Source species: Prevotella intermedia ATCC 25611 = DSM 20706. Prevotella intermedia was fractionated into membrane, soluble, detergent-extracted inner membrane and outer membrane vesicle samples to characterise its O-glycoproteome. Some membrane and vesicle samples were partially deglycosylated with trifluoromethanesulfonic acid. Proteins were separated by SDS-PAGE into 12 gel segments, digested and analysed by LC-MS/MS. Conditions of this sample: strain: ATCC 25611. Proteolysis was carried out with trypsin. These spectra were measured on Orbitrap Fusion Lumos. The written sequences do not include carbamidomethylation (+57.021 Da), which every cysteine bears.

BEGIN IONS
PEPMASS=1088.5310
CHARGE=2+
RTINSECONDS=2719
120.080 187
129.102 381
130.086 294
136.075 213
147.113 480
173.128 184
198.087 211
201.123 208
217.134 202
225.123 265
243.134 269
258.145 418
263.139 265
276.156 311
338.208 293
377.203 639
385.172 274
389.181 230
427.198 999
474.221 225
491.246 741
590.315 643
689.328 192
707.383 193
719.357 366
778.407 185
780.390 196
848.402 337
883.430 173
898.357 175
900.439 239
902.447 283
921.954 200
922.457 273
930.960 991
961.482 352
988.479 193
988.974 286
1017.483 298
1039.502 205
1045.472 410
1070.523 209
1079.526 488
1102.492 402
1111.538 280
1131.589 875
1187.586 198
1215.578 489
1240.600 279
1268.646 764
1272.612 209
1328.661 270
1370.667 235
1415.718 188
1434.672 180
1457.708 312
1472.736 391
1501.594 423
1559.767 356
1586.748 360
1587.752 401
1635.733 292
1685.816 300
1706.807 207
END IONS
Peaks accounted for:
* 147.113 = y1
* 276.156 = y2
* 377.203 = y3
* 491.246 = y4
* 590.315 = y5
* 719.357 = y6
* 848.402 = y7
* 961.482 = y8
* 1131.589 = y10
* 1268.646 = y11
* 1415.718 = y12
* 1472.736 = y13
* 1559.767 = y14
* 780.390 = y14^2+
* 902.447 = y16^2+
* 930.960 = y17^2+
* 988.479 = y18^2+
* 201.123 = b2
* 1045.472 = b10
* 1102.492 = b11
* 1215.578 = b12
* 1328.661 = b13
* 1457.708 = b14
* 1586.748 = b15
* 1685.816 = b16
* 900.439 = b17^2+
* 129.102 = y1-H2O
* 130.086 = y1-NH3
* 258.145 = y2-H2O
* 474.221 = y4-NH3
* 921.954 = y17-H2O^2+
* 173.128 = a2
* 1017.483 = a10
* 1187.586 = a12
* 1079.526 = precursor-H2O^2+
* 225.123 = int IE-H2O
* 243.134 = int IE
* 389.181 = int GPFS
* 120.080 = imm F
* 922.457 = y17-H2O^2+ isotope
* 988.974 = y18^2+ isotope
* 1587.752 = b15 isotope
Peptide call: VTDGPFSGFHGIIEEVNTEK (99%)
Modifications: none
Precursor error: -0.4 ppm
Protein: Transcription termination/antitermination protein NusG (nusG, A0A0H5B8A8)
Residues: 135-154